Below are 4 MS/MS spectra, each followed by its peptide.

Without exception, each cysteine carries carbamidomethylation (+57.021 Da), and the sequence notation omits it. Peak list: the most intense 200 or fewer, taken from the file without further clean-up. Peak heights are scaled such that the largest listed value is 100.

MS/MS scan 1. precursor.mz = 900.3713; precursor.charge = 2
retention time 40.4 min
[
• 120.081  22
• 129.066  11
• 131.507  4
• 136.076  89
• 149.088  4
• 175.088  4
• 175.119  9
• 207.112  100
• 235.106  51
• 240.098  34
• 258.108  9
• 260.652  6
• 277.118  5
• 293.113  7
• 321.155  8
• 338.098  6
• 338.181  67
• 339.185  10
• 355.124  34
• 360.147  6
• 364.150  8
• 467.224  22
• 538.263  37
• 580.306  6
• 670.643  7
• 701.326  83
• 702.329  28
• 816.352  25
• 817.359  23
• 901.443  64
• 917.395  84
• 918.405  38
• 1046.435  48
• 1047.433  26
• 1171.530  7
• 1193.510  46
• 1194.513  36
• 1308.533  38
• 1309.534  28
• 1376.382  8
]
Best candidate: AYEQDFETDYAEYR (confidence 0.99)
PTMs: none | Monoisotopic mass: 1798.7322 Da | Protein: RNA polymerase II elongation factor ELL3 (ELL3, Q9HB65) | Neutral mass: 1798.728 Da
Peaks accounted for: 175.119 -> y1, 338.181 -> y2, 467.224 -> y3, 538.263 -> y4, 701.326 -> y5, 816.352 -> y6, 917.395 -> y7, 1046.435 -> y8, 1193.510 -> y9, 1308.533 -> y10, 235.106 -> b2, 364.150 -> b3, 321.155 -> y2-NH3, 207.112 -> a2, 240.098 -> EQ-H2O internal, 258.108 -> EQ internal, 277.118 -> FE internal, 293.113 -> YE internal, 120.081 -> imm F, 136.076 -> imm Y, 339.185 -> y2 isotope, 702.329 -> y5 isotope, 817.359 -> y6 isotope, 918.405 -> y7 isotope, 1047.433 -> y8 isotope, 1194.513 -> y9 isotope, 1309.534 -> y10 isotope

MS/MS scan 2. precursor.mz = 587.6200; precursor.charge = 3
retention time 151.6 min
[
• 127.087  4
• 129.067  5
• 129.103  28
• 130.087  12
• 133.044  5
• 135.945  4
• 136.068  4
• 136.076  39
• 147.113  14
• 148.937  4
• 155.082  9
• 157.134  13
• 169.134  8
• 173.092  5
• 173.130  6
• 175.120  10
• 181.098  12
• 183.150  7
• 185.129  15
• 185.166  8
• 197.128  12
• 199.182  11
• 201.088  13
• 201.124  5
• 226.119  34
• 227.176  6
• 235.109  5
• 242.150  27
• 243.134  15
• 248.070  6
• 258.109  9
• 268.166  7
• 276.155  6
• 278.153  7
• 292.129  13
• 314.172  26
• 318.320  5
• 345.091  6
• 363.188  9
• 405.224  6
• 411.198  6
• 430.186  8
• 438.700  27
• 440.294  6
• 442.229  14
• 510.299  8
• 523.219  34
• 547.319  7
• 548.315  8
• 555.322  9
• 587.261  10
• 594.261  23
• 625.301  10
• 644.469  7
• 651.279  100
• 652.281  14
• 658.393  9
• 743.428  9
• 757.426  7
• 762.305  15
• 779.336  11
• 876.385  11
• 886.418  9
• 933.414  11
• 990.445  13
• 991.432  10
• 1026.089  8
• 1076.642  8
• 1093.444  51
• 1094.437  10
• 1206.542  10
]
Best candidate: ALEALLCGGPQGACSEK (confidence 0.99)
PTMs: only the fixed ones | Monoisotopic mass: 1759.8233 Da | Protein: Marginal zone B- and B1-cell-specific protein (MZB1, Q8WU39) | Neutral mass: 1759.838 Da
Peaks accounted for: 147.113 -> y1, 276.155 -> y2, 363.188 -> y3, 523.219 -> y4, 594.261 -> y5, 651.279 -> y6, 779.336 -> y7, 876.385 -> y8, 438.700 -> y8++, 933.414 -> y9, 990.445 -> y10, 185.129 -> b2, 314.172 -> b3, 129.103 -> y1-H2O, 130.087 -> y1-NH3, 173.092 -> y3-H2O++, 762.305 -> y7-NH3, 430.186 -> y8-NH3++, 157.134 -> a2, 133.044 -> imm C(cam), 652.281 -> y6 isotope

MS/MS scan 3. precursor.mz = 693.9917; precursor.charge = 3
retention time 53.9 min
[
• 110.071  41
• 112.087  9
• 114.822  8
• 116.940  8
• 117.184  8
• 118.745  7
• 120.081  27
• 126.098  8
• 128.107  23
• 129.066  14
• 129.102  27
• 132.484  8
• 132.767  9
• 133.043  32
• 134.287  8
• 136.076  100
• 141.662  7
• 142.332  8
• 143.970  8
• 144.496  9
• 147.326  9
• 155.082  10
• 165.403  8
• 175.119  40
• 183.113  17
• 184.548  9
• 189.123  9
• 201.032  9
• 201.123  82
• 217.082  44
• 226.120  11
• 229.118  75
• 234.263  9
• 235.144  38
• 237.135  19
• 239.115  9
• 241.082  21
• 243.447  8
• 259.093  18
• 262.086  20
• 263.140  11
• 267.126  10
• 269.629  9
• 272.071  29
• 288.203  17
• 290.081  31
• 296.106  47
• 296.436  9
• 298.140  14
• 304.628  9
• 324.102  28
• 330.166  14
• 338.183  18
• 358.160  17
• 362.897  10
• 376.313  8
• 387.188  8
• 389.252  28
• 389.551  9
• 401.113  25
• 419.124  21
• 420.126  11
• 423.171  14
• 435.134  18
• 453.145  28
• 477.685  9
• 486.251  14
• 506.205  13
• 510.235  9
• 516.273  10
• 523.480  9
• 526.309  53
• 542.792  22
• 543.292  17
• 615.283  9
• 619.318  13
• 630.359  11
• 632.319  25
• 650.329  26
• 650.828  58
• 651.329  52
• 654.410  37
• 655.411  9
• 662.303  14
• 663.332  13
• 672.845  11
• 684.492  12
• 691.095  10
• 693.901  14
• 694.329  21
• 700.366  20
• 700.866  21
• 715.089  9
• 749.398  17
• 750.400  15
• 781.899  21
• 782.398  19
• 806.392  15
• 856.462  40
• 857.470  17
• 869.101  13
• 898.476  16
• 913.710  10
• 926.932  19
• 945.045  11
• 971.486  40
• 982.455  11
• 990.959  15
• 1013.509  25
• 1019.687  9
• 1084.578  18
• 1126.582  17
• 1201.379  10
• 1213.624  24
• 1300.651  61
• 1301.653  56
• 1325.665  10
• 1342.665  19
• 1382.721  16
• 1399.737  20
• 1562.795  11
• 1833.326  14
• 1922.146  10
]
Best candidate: VEECYVSELDSDKHTIR (confidence 0.99)
PTMs: only the fixed ones | Monoisotopic mass: 2078.9579 Da | Protein: Filamin-C (FLNC, Q14315) | Neutral mass: 2078.953 Da
Peaks accounted for: 175.119 -> y1, 288.203 -> y2, 389.252 -> y3, 526.309 -> y4, 654.410 -> y5, 856.462 -> y7, 971.486 -> y8, 486.251 -> y8++, 1084.578 -> y9, 542.792 -> y9++, 1213.624 -> y10, 1300.651 -> y11, 650.828 -> y11++, 1399.737 -> y12, 700.366 -> y12++, 1562.795 -> y13, 781.899 -> y13++, 990.959 -> y16++, 229.118 -> b2, 358.160 -> b3, 982.455 -> y16-NH3++, 201.123 -> a2, 330.166 -> a3, 217.082 -> SE internal, 235.144 -> YV-CO internal, 239.115 -> HT internal, 241.082 -> EE-H2O internal, 259.093 -> EE internal, 262.086 -> EC-CO internal, 263.140 -> YV internal, 272.071 -> EC-H2O internal, 290.081 -> EC internal, 296.106 -> CY-CO internal, 324.102 -> CY internal, 401.113 -> EEC-H2O internal, 419.124 -> EEC internal, 423.171 -> CYV internal, 435.134 -> ECY-H2O internal, 453.145 -> ECY internal, 110.071 -> imm H, 112.087 -> imm R-NH3, 133.043 -> imm C(cam), 136.076 -> imm Y, 420.126 -> EEC internal isotope, 543.292 -> y9++ isotope, 651.329 -> y11++ isotope, 655.411 -> y5 isotope, 700.866 -> y12++ isotope, 782.398 -> y13++ isotope, 857.470 -> y7 isotope, 1301.653 -> y11 isotope

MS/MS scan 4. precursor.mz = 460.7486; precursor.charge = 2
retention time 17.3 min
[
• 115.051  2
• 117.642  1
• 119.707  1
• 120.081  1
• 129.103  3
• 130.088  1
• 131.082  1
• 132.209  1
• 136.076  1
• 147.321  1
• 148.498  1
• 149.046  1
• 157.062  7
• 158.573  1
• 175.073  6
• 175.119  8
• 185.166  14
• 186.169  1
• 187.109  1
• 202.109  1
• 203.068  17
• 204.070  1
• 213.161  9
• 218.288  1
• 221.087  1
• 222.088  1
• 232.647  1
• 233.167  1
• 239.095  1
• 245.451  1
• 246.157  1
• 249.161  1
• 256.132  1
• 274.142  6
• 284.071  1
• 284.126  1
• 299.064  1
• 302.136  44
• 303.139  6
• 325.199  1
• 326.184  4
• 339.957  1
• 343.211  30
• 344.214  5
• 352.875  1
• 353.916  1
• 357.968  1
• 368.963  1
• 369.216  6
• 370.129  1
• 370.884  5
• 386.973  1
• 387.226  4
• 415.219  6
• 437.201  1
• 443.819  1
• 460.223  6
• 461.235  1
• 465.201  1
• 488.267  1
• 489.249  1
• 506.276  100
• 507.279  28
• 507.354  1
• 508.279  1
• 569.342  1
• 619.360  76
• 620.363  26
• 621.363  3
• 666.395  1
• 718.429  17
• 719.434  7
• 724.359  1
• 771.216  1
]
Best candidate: SDVIYPAR (confidence 0.99)
PTMs: none | Monoisotopic mass: 919.4763 Da | Protein: DnaJ homolog subfamily B member 1 (DNAJB1, P25685) | Neutral mass: 919.483 Da
Peaks accounted for: 175.119 -> y1, 246.157 -> y2, 343.211 -> y3, 506.276 -> y4, 619.360 -> y5, 718.429 -> y6, 203.068 -> b2, 302.136 -> b3, 415.219 -> b4, 325.199 -> y3-H2O, 326.184 -> y3-NH3, 488.267 -> y4-H2O, 489.249 -> y4-NH3, 284.126 -> b3-H2O, 175.073 -> a2, 274.142 -> a3, 387.226 -> a4, 185.166 -> VI-CO internal, 213.161 -> VI internal, 136.076 -> imm Y, 186.169 -> VI-CO internal isotope, 204.070 -> b2 isotope, 303.139 -> b3 isotope, 344.214 -> y3 isotope, 507.279 -> y4 isotope, 508.279 -> y4 2nd isotope, 620.363 -> y5 isotope, 621.363 -> y5 2nd isotope, 719.434 -> y6 isotope

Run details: Derived from Homo sapiens. Fragmented by HCD.